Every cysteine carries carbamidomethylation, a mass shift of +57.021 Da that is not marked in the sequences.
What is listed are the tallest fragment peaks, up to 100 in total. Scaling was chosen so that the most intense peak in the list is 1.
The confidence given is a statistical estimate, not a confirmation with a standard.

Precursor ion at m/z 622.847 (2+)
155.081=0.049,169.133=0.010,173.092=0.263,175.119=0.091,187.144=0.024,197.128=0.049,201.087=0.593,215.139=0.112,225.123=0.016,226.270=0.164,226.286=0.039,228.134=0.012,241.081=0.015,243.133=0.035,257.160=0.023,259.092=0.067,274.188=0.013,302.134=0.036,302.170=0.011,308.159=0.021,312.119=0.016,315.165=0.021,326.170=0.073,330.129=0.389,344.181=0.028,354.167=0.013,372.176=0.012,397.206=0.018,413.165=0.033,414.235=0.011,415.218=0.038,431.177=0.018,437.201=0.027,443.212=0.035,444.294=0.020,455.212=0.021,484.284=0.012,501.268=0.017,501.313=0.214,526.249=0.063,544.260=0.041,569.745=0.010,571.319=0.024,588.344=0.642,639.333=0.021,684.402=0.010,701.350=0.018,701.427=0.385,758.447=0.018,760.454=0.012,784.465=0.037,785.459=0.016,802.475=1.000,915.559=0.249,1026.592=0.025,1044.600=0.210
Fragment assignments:
  802.475 y8
  588.344 y6
  201.087 b2
  330.129 b3
  701.427 y7
  173.092 a2
  915.559 y9
  501.313 y5
  1044.600 y10
  215.139 internal IT
  175.119 y1
  326.170 internal EIT-H2O
  259.092 internal EE
  526.249 b5-H2O
  197.128 internal IT-H2O
  544.260 b5
  415.218 a4
  784.465 y8-H2O
  302.134 a3
  243.133 internal EI
  443.212 b4
  344.181 internal EIT
  1026.592 y10-H2O
  187.144 internal IT-CO
  571.319 y6-NH3
  257.160 y2-NH3
  639.333 b6-H2O
  315.165 internal ISGG
  444.294 y4
  225.123 internal EI-H2O
  312.119 b3-H2O
  241.081 internal EE-H2O
  354.167 internal EEI-H2O
  274.188 y2
  228.134 internal GGL
  372.176 internal EEI
  484.284 y5-NH3
  302.170 internal TIS
  684.402 y7-NH3
Peptide: AEEITISGGLVR - confident
Mods: none
Elemental formula: C53H93N15O19
Backbone bonds with an ion: 9 of 11
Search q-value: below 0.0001
Taxon: Chlamydomonas reinhardtii
Order not fixed by the main ion series: A1-E2, G9-L10

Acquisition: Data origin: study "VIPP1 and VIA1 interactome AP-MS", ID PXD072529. The study's record names Synechocystis sp. PCC 6803 and Chlamydomonas reinhardtii. Recorded for this sample: extract: co-immunoprecipitation eluate, in-gel trypsin digest. Protein digestion was performed with trypsin. Fragment ions were generated by HCD.